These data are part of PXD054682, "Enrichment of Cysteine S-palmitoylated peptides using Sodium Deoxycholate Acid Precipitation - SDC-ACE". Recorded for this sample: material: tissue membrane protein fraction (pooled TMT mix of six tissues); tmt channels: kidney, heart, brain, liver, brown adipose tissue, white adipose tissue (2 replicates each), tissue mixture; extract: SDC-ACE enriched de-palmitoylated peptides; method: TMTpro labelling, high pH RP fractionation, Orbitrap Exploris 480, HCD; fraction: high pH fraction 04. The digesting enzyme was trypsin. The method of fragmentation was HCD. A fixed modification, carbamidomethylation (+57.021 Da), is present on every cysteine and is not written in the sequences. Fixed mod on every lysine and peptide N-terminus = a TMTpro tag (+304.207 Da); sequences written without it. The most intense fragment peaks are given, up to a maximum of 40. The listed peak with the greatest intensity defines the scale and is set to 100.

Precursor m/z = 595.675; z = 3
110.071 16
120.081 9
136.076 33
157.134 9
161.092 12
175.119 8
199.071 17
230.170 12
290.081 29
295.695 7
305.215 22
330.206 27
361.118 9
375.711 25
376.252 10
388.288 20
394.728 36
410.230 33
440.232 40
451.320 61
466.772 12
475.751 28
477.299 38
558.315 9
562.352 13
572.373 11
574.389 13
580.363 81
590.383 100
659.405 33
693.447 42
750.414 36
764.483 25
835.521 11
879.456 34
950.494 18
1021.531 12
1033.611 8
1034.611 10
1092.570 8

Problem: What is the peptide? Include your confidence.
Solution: ATICEAAALEK
How sure: confident, 99%

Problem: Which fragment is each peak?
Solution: 290.081 internal CE | 305.215 intact tag | 361.118 internal CEA | 376.252 b1 | 451.320 y1 | 477.299 b2 | 562.352 y2-H2O | 572.373 b3-H2O | 580.363 y2 | 590.383 b3 | 693.447 y3 | 750.414 b4 | 764.483 y4 | 835.521 y5 | 879.456 b5 | 950.494 b6 | 1021.531 b7 | 1092.570 b8